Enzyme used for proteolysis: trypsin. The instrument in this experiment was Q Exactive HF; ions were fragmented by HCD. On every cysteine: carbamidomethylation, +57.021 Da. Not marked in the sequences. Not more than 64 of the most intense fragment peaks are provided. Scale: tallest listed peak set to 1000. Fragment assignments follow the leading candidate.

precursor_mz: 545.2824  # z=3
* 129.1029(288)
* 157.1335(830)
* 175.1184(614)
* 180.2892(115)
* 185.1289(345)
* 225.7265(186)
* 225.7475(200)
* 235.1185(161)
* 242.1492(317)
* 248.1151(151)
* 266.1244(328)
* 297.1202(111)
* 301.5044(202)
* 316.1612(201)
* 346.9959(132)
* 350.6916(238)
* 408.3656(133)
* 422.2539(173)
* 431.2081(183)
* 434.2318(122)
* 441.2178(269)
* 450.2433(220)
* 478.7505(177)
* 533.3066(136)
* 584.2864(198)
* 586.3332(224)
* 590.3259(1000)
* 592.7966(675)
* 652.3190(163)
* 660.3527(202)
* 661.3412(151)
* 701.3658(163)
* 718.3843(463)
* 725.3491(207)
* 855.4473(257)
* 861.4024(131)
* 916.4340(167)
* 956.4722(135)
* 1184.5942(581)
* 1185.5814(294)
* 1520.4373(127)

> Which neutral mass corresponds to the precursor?
The neutral mass is 1632.825 Da, from (m/z − 1.00728) × 3.

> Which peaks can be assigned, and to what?
175.1184 → y1
434.2318 → y4
533.3066 → y5
590.3259 → y6
718.3843 → y7
855.4473 → y8
956.4722 → y9
478.7505 → y9^2+
1184.5942 → y11
592.7966 → y11^2+
725.3491 → y14^2+
185.1289 → b2
242.1492 → b3
450.2433 → b5
916.4340 → b9
316.1612 → y3-17
701.3658 → y7-17
350.6916 → y7-18^2+
584.2864 → y11-17^2+
652.3190 → y12-18^2+
157.1335 → a2
422.2539 → a5
235.1185 → internal-HP
266.1244 → internal-HQ

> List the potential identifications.
ALGAHPMTHQGVTGTR - secure

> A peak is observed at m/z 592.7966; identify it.
Assignment for m/z 592.7966: y11^2+, i.e. the last 11 residues (PMTHQGVTGTR), charge 2+.

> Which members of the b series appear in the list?
b2, b3, b5 and b9.

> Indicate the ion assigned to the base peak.
That peak, m/z 590.3259, is y6: the last 6 residues (GVTGTR), charge 1+.